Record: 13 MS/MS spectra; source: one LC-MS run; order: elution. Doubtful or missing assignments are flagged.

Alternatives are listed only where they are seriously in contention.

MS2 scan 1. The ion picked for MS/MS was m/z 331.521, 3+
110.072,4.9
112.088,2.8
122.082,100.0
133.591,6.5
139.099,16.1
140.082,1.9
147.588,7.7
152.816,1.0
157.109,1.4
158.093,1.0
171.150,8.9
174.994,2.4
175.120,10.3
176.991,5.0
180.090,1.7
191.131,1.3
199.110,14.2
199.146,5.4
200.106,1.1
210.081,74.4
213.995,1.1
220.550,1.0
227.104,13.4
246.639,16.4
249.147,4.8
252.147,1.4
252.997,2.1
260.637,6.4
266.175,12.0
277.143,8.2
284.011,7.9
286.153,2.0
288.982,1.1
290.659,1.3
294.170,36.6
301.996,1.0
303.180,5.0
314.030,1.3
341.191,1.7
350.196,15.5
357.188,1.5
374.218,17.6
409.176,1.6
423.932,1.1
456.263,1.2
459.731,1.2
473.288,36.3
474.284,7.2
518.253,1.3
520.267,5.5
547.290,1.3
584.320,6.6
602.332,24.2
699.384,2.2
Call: RHPEVAQR
ID confidence: firm
Chemical formula: C41H69N17O12; Cleavages seen: 6 of 7; Organism: Homo sapiens
Fragment matches:
110.07  H immonium
112.09  R-NH3 immonium
147.59  b2^2
157.11  y1-H2O
158.09  y1-NH3
175.12  y1
260.64  b4^2
266.18  a2
277.14  b2-NH3
286.15  y2-NH3
294.17  b2
303.18  y2
341.19  y6-H2O^2
350.20  y6^2
357.19  y3-NH3
374.22  y3
456.26  y4-NH3
473.29  y4
520.27  b4
584.32  y5-H2O
602.33  y5
699.38  y6

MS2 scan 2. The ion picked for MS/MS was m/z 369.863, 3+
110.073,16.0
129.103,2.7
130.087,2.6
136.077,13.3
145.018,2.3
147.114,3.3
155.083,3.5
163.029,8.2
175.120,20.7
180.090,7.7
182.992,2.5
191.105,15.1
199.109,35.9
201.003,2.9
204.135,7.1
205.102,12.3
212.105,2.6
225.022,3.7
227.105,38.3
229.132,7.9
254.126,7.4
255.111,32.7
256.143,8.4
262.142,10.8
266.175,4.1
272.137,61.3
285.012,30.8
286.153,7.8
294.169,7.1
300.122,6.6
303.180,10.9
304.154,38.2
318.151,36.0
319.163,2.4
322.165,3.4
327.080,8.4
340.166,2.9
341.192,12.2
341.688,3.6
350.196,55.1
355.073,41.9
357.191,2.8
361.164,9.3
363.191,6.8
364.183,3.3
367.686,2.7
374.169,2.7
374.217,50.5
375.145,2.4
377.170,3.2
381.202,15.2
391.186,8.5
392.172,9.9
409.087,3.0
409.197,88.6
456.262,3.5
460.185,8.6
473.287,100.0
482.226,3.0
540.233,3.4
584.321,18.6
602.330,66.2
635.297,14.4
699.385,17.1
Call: DRHPEVAQR
ID confidence: firm
Chemical formula: C45H74N18O15; Cleavages seen: 7 of 8; Organism: Homo sapiens
Fragment matches:
110.07  H immonium
175.12  y1
199.11  internal PE-CO
205.10  b3^2
227.11  internal PE
254.13  b2-H2O
255.11  b2-NH3
266.18  internal RH-CO
272.14  b2
286.15  y2-NH3
294.17  internal RH
303.18  y2
318.15  b5^2
341.19  y6-H2O^2
350.20  y6^2
357.19  y3-NH3
364.18  parent-NH3^3
367.69  b6^2
374.22  y3
381.20  a3
391.19  b3-H2O
392.17  b3-NH3
409.20  b3
456.26  y4-NH3
473.29  y4
584.32  y5-H2O
602.33  y5
635.30  b5
699.39  y6

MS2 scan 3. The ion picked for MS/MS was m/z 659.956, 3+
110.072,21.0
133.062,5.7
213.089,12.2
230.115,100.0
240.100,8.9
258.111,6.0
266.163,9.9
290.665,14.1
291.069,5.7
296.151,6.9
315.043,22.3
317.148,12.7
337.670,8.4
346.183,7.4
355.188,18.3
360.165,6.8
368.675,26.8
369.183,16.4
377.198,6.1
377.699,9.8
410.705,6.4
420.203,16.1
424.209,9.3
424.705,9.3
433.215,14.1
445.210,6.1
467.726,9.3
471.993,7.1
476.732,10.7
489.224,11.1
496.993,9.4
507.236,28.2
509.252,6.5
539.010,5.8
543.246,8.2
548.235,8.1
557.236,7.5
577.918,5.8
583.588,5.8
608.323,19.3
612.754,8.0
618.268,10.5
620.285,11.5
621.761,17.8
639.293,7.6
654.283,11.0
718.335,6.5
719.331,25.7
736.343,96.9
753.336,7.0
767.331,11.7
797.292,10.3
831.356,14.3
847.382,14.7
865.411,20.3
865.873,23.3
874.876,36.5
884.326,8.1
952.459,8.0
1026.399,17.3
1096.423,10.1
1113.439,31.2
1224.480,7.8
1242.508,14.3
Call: HKENVEQ[Deamidated]SC[Carbamidomethyl]EPGHQSPN
ID confidence: firm
Chemical formula: C79H120N26O32S; Cleavages seen: 11 of 16; Organism: Homo sapiens
Fragment matches:
110.07  H immonium
133.06  y1
213.09  y2-NH3
230.12  y2
266.16  b2
296.15  b5-NH3^2
317.15  y3
360.17  y7-NH3^2
368.68  y7^2
369.18  b6^2
377.20  b3-H2O
420.20  internal PGHQ
424.71  b7-H2O^2
445.21  y4
507.24  internal PGHQS
509.25  b4
548.24  b9-H2O^2
557.24  b9^2
608.32  b5
612.75  b10-H2O^2
621.76  b10^2
639.29  y6
654.28  parent-NH3^3
718.34  y7-H2O
736.34  y7
767.33  b13^2
831.36  b14^2
847.38  y8-H2O
865.87  b15-H2O^2
874.88  b15^2
1224.48  y11-NH3
1242.51  b10

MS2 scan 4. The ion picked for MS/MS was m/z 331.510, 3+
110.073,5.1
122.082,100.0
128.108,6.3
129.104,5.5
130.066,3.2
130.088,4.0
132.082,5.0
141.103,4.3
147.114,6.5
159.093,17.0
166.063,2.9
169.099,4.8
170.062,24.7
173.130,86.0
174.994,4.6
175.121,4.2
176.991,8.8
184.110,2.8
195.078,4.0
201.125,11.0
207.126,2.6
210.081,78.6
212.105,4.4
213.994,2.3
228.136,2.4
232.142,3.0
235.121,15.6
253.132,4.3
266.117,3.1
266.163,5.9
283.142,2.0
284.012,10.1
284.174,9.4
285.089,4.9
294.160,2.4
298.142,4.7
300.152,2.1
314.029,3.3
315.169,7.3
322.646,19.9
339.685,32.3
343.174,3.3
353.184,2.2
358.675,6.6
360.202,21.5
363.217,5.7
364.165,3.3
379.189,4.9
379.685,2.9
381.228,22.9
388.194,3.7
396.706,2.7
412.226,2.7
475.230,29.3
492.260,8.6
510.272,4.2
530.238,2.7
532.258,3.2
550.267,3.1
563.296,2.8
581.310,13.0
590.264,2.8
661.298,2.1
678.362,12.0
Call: SINPAEPHK
ID confidence: good
Chemical formula: C43H69N13O14; Cleavages seen: 7 of 8; Organism: Homo sapiens
Fragment matches:
110.07  H immonium
129.10  y1-H2O
130.09  y1-NH3
147.11  y1
173.13  a2
201.13  b2
266.16  y2-H2O
283.14  internal NPA
284.17  y2
298.14  b3-NH3
315.17  b3
339.69  y6^2
363.22  y3-H2O
364.17  internal EPH
381.23  y3
388.19  y7-NH3^2
396.71  y7^2
412.23  b4
492.26  y4-H2O
510.27  y4
532.26  internal PAEPH
563.30  y5-H2O
581.31  y5
678.36  y6

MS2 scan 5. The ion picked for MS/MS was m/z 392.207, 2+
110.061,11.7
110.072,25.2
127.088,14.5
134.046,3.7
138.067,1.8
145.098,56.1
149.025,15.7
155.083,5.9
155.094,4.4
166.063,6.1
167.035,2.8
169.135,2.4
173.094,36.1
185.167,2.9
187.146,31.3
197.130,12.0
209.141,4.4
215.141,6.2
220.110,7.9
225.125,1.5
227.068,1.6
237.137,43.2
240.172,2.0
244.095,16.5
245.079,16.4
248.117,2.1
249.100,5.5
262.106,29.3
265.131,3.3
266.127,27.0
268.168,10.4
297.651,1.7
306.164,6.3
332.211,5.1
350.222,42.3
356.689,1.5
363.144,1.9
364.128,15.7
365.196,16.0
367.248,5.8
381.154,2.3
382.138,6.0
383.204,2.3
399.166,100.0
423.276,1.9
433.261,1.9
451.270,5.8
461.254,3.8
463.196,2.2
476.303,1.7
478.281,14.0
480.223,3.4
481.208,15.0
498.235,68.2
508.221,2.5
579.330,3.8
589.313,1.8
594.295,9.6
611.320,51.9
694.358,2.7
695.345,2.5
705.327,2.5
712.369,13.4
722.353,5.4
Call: ATIVHQD
ID confidence: firm
Chemical formula: C33H54N10O12; Cleavages seen: 6 of 6; Organism: Homo sapiens
Fragment matches:
110.07  H immonium
134.05  y1
145.10  a2
155.08  b2-H2O
173.09  b2
187.15  internal TI-CO
197.13  internal TI-H2O
209.14  internal VH-CO
215.14  internal TI
237.14  internal VH
244.10  y2-H2O
245.08  y2-NH3
262.11  y2
266.13  internal HQ
268.17  b3-H2O
297.65  y5-NH3^2
306.16  y5^2
350.22  internal IVH
356.69  y6^2
365.20  internal VHQ
381.15  y3-H2O
382.14  y3-NH3
383.20  parent-H2O^2
399.17  y3
451.27  internal TIVH
478.28  internal IVHQ
480.22  y4-H2O
481.21  y4-NH3
498.24  y4
594.30  y5-NH3
611.32  y5
694.36  y6-H2O
695.35  y6-NH3
712.37  y6

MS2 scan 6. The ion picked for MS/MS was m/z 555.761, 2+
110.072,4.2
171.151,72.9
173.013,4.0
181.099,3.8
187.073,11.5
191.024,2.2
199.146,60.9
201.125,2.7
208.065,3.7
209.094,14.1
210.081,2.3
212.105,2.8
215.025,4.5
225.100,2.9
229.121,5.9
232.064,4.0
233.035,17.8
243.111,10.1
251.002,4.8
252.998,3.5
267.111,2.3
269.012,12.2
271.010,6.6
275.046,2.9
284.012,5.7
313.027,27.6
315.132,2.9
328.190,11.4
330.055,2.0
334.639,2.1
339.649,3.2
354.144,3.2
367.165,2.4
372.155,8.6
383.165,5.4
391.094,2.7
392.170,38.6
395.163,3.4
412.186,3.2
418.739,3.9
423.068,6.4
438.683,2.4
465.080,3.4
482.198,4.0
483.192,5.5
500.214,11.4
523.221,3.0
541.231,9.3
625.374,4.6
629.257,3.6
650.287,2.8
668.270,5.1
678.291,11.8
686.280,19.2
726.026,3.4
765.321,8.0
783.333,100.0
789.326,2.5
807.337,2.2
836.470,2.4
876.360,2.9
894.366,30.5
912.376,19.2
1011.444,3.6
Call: VVEPGEQEHS
ID confidence: firm
Chemical formula: C46H71N13O19; Cleavages seen: 8 of 9; Organism: Homo sapiens
Fragment matches:
110.07  H immonium
171.15  a2
187.07  internal GE
199.15  b2
201.13  internal VE-CO
225.10  y2-H2O
229.12  internal VE
243.11  y2
267.11  internal EH
315.13  y5^2
328.19  b3
334.64  y6-H2O^2
354.14  y3-H2O
372.16  y3
383.17  y7-H2O^2
392.17  y7^2
412.19  internal PGEQ
483.19  y4-NH3
500.21  y4
541.23  internal PGEQE
629.26  y5
668.27  y6-H2O
678.29  internal PGEQEH
686.28  y6
765.32  y7-H2O
783.33  y7
894.37  y8-H2O
912.38  y8
1011.44  y9

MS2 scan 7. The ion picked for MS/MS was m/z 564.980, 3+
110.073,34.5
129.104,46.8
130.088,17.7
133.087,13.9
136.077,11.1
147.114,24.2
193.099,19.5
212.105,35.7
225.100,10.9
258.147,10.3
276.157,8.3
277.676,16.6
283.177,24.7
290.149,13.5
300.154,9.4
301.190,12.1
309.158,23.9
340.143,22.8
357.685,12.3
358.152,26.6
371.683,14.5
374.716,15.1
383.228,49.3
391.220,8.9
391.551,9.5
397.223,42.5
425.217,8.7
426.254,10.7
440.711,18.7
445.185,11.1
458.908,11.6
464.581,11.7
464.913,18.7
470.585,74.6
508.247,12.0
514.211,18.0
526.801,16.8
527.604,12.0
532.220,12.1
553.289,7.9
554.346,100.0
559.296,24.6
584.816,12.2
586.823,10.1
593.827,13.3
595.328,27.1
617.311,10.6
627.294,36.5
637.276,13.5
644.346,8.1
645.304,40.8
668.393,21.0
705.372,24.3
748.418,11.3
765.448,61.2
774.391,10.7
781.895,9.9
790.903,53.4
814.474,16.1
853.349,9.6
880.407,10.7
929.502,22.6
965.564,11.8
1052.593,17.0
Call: [Acetyl]-LKGYHSSLPNPRPGK
ID confidence: firm
Chemical formula: C76H121N23O21; Cleavages seen: 9 of 14; Organism: Homo sapiens
Fragment matches:
110.07  H immonium
129.10  y1-H2O
130.09  y1-NH3
136.08  Y immonium
147.11  y1
277.68  y5^2
283.18  y3-H2O
301.19  y3
309.16  internal PNP
358.15  internal GYH
374.72  y7-NH3^2
383.23  y7^2
425.22  internal HSSL
445.19  internal GYHS
470.59  y13^3
526.80  y10^2
554.35  y5
586.82  y11-NH3^2
595.33  y11^2
668.39  y6
705.37  y13^2
748.42  y7-NH3
765.45  y7
965.56  y9
1052.59  y10

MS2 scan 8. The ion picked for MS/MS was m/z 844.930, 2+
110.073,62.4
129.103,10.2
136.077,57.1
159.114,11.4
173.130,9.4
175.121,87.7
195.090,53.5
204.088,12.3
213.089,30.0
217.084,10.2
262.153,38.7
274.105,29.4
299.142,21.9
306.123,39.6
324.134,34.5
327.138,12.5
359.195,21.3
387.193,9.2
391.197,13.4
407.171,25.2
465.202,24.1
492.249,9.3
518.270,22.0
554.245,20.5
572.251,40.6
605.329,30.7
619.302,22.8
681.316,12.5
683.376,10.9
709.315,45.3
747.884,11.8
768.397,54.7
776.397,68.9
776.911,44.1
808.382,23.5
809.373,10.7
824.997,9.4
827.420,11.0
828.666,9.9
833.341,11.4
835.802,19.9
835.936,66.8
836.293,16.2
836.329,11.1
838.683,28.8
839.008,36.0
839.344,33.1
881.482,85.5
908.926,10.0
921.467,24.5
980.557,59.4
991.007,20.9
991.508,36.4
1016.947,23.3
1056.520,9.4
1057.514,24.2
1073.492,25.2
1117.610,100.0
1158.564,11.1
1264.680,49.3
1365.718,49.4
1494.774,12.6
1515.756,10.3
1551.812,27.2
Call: HGETFHVLYLTTDR
ID confidence: firm
Chemical formula: C76H113N21O23; Cleavages seen: 12 of 13; Organism: Homo sapiens
Fragment matches:
110.07  H immonium
136.08  Y immonium
175.12  y1
195.09  b2
217.08  internal TD
306.12  b3-H2O
324.13  b3
391.20  y3
407.17  b4-H2O
492.25  y4
554.25  b5-H2O
572.25  b5
605.33  y5
681.32  a6
709.32  b6
747.88  y12^2
768.40  y6
776.40  y13^2
808.38  b7
881.48  y7
921.47  b8
980.56  y8
1117.61  y9
1264.68  y10
1365.72  y11
1494.77  y12

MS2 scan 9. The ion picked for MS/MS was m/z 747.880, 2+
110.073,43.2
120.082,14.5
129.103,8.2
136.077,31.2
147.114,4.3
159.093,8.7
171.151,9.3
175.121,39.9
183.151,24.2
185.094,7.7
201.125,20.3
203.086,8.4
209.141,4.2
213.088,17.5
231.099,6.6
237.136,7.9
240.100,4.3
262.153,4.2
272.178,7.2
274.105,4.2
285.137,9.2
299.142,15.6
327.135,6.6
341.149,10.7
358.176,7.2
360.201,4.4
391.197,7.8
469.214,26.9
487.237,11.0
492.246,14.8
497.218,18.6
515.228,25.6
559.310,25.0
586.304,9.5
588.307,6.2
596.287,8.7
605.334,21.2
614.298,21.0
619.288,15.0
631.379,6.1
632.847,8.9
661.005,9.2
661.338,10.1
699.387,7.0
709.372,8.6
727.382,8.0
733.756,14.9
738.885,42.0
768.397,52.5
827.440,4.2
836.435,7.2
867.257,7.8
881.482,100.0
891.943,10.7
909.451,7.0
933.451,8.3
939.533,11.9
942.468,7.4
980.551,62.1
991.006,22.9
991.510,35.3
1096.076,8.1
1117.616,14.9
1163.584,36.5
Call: ETFHVLYLTTDR
ID confidence: good
Chemical formula: C68H103N17O21; Cleavages seen: 9 of 11; Organism: Homo sapiens
Fragment matches:
110.07  H immonium
120.08  F immonium
136.08  Y immonium
175.12  y1
209.14  internal HV-CO
213.09  b2-H2O
231.10  b2
237.14  internal HV
285.14  internal FH
391.20  y3
487.24  a4
492.25  y4
497.22  b4-H2O
515.23  b4
559.31  y9^2
586.30  a5
588.31  y5-NH3
596.29  b5-H2O
605.33  y5
614.30  b5
632.85  y10^2
699.39  a6
709.37  b6-H2O
727.38  b6
738.89  parent-H2O^2
768.40  y6
881.48  y7
980.55  y8
1117.62  y9

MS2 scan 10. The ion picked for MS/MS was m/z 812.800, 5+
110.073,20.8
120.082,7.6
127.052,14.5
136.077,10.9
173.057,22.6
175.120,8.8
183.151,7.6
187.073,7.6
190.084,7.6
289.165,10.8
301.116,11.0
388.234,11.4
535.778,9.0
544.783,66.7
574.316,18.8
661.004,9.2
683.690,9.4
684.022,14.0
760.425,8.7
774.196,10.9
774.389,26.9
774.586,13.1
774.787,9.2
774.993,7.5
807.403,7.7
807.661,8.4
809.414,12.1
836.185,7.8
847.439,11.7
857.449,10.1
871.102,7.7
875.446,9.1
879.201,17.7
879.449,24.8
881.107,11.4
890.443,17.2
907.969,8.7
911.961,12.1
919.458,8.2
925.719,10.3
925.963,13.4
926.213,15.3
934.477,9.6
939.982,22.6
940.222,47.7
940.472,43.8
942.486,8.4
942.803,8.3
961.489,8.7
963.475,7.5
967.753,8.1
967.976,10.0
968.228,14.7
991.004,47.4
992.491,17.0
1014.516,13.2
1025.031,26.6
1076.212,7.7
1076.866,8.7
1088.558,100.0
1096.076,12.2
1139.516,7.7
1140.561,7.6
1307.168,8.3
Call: AVWKGHVGQDRVDFGQTEPHTVLFHEPGSSSVWVGGR as its M+1 isotope
ID confidence: tentative
Lower-ranked matches: AVWKGHVGQDRVDFGQ[Deamidated]TEPHTVLFHEPGSSSVWVGGR (speculative); AVWKGHVGQ[Deamidated]DRVDFGQTEPHTVLFHEPGSSSVWVGGR (speculative)
Organism: Homo sapiens
Fragment matches (first sequence):
110.07  H immonium
120.08  F immonium
175.12  y1
289.17  y3
301.12  internal GQD
388.23  y4
535.78  y11-H2O^2
544.78  y11^2
574.32  y5
683.69  y19^3
684.02  y19^3 iso1
760.43  y7
857.45  y16^2
871.10  y24^3
907.97  y17^2
934.48  y9
1025.03  y19^2
1088.56  y11

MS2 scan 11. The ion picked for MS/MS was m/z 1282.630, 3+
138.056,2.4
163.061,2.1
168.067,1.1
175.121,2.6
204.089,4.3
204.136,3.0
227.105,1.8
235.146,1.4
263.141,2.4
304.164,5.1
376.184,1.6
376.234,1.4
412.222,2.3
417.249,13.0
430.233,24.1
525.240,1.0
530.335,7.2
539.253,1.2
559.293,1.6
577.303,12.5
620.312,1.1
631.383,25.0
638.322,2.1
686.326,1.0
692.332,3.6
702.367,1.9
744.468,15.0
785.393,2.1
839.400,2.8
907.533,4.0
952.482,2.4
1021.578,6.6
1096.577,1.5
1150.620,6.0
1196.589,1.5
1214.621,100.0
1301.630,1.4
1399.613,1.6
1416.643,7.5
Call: GQTEPHTVLFHEPGSSSVWVGGRGKVYLFDFPEGK as its M+1 isotope
ID confidence: tentative
Lower-ranked matches: GQ[Deamidated]TEPHTVLFHEPGSSSVWVGGRGKVYLFDFPEGK (speculative)
The extra dalton could be deamidation or an isotope peak.
Fragment matches (first sequence):
204.14  y2
227.11  internal EP
235.15  internal VY-CO
263.14  internal VY
412.22  y4-H2O
430.23  y4
539.25  internal YLFD
559.29  y5-H2O
577.30  y5
692.33  y6
839.40  y7
952.48  y8
1214.62  y10

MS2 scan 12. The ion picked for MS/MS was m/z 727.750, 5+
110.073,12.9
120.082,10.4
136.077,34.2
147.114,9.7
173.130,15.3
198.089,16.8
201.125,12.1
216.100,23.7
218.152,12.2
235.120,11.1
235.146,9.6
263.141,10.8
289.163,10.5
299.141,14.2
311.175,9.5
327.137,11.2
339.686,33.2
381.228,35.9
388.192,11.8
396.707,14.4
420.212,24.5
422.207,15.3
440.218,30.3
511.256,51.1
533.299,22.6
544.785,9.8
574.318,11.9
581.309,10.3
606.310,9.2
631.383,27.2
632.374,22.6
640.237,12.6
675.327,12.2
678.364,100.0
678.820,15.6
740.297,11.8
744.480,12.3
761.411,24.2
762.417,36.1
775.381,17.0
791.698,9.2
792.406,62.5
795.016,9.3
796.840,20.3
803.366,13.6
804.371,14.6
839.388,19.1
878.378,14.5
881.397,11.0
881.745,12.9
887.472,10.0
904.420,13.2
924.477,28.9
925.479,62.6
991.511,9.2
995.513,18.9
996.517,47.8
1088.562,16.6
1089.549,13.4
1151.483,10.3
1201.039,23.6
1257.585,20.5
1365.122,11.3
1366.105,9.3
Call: PYC[Carbamidomethyl]GWDQGRC[Carbamidomethyl]ISIYSSERSVLQSINPAEPHK
ID confidence: tentative
Fragment matches:
110.07  H immonium
136.08  Y immonium
147.11  y1
339.69  y6^2
381.23  y3
388.19  y7-NH3^2
396.71  y7^2
581.31  y5
678.36  y6
775.38  y7-NH3
792.41  y7
881.75  b22^3

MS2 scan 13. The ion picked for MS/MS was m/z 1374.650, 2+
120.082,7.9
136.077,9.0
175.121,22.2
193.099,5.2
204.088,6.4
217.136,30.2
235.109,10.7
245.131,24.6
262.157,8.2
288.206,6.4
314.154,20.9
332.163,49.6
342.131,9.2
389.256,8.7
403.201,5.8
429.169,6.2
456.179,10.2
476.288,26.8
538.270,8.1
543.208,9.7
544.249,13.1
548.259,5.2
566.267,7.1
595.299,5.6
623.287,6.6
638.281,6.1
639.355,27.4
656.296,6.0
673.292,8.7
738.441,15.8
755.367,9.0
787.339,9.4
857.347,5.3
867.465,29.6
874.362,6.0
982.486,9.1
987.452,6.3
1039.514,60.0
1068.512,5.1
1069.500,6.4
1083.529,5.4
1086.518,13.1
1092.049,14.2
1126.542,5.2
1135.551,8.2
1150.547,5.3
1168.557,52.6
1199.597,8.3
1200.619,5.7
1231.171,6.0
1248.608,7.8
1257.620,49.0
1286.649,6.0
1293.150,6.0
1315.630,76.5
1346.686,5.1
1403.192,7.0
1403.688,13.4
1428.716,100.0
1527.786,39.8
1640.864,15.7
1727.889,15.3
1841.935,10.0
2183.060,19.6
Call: YAPFSPDENSLVLFEGDEVYSTIR
ID confidence: good
Chemical formula: C125H182N28O42; Cleavages seen: 20 of 23; Organism: Homo sapiens
Fragment matches:
120.08  F immonium
136.08  Y immonium
175.12  y1
217.14  internal PF-CO
235.11  b2
245.13  internal PF
288.21  y2
314.15  b3-H2O
332.16  b3
342.13  internal PDE
389.26  y3
403.20  internal APFS
456.18  internal PDEN
476.29  y4
538.27  a5
543.21  internal PDENS
544.25  internal PFSPD
548.26  b5-H2O
566.27  b5
639.36  y5
656.30  internal PDENSL
673.29  internal PFSPDE
867.47  y7
982.49  y8
1039.51  y9
1083.53  y19-NH3^2
1092.05  y19^2
1126.54  y20-H2O^2
1135.55  y20^2
1150.55  y10-H2O
1168.56  y10
1248.61  y22-H2O^2
1257.62  y22^2
1293.15  y23^2
1315.63  y11
1428.72  y12
1527.79  y13
1640.86  y14
1727.89  y15
1841.94  y16
2183.06  y19

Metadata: Organism(s): Homo sapiens. Tandem mass spectra were obtained by HCD.